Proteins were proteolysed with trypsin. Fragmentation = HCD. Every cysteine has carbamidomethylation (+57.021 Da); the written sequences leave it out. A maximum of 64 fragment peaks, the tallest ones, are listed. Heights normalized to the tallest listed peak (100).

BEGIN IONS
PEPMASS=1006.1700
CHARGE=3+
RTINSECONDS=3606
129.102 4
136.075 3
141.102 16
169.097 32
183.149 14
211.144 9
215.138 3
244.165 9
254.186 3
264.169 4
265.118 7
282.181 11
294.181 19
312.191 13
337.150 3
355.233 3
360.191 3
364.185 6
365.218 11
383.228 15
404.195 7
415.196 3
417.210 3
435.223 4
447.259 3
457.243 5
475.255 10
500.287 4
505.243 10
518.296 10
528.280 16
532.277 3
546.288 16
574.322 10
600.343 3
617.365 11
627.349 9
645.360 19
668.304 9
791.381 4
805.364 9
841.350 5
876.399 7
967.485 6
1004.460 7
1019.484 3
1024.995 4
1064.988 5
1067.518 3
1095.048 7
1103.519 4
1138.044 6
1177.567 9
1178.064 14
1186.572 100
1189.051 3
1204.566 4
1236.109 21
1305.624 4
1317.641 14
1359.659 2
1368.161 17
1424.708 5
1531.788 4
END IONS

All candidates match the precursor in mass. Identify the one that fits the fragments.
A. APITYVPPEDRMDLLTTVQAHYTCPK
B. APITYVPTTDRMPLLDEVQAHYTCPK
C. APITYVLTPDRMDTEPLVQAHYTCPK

Which one? A, APITYVPPEDRMDLLTTVQAHYTCPK.

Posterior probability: 99%
Peak identities:
m/z 129.102: y1-H2O
m/z 136.075: Imm-Y
m/z 141.102: a2
m/z 169.097: b2
m/z 183.149: PI-CO internal
m/z 211.144: PI internal
m/z 215.138: IT internal
m/z 244.165: y2
m/z 254.186: a3
m/z 264.169: b3-H2O
m/z 265.118: TY internal
m/z 282.181: b3
m/z 294.181: VPP internal
m/z 312.191: PIT internal
m/z 355.233: a4
m/z 360.191: YVP internal
m/z 364.185: TYV internal
m/z 365.218: b4-H2O
m/z 383.228: b4
m/z 404.195: y3
m/z 457.243: YVPP internal
m/z 475.255: PITY internal
m/z 505.243: y4
m/z 518.296: a5
m/z 528.280: b5-H2O
m/z 546.288: b5
m/z 574.322: PITYV internal
m/z 617.365: a6
m/z 627.349: b6-H2O
m/z 645.360: b6
m/z 668.304: y5
m/z 791.381: b14-NH3^2
m/z 805.364: y6
m/z 876.399: y7
m/z 967.485: y16^2
m/z 1004.460: y8
m/z 1024.995: y17^2
m/z 1103.519: y9
m/z 1138.044: y19^2
m/z 1177.567: y20-H2O^2
m/z 1178.064: y20-NH3^2
m/z 1186.572: y20^2
m/z 1204.566: y10
m/z 1236.109: y21^2
m/z 1305.624: y11
m/z 1317.641: y22^2
m/z 1368.161: y23^2
m/z 1424.708: y24^2
m/z 1531.788: y13